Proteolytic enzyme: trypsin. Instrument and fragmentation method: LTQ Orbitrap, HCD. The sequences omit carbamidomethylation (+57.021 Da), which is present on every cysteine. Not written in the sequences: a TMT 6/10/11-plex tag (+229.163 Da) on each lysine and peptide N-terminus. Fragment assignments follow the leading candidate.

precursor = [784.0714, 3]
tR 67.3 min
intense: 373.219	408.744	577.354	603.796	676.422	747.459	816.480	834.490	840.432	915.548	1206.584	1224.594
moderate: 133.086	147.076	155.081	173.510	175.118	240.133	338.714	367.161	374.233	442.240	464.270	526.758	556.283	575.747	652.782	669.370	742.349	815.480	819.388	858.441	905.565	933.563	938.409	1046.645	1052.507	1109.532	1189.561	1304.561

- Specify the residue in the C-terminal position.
  Arginine [R].

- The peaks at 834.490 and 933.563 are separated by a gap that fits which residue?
  The residue mass of valine (V) is 99.068, which matches the gap of 99.073.

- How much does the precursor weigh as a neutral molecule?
  2349.192 Da. Working: subtract the proton mass 1.00728 from the m/z, then multiply by 3.

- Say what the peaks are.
  y1 = 175.118, y3 = 373.219, y8 = 938.409, y10²⁺ = 575.747, y12 = 1304.561, y12²⁺ = 652.782, b2 = 464.270, b3 = 577.354, b4 = 676.422, b5 = 747.459, b6 = 834.490, b7 = 933.563, b8 = 1046.645, y4-H3PO4 = 442.240, y5-H3PO4 = 556.283, y6-H3PO4 = 669.370, y8-H3PO4 = 840.432, y10-H3PO4 = 1052.507, y10-H3PO4²⁺ = 526.758, y11-H3PO4 = 1109.532, y12-H3PO4 = 1206.584, y12-H3PO4²⁺ = 603.796, b6-H2O = 816.480, b7-H2O = 915.548, a7 = 905.565, internal PG = 155.081, internal PGPD = 367.161

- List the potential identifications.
  1. SFLVASVLPGPDGNINS(+79.97)PTR (99%)

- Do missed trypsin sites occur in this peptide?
  No, none.

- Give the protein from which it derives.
  Pogo transposable element with ZNF domain (POGZ, Q7Z3K3), residues 1322 to 1341.

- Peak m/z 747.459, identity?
  At m/z 747.459 the ion is b5, which denotes the first 5 residues (SFLVA), charge 1+.

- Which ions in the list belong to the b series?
  b2, b3, b4, b5, b6, b7 and b8.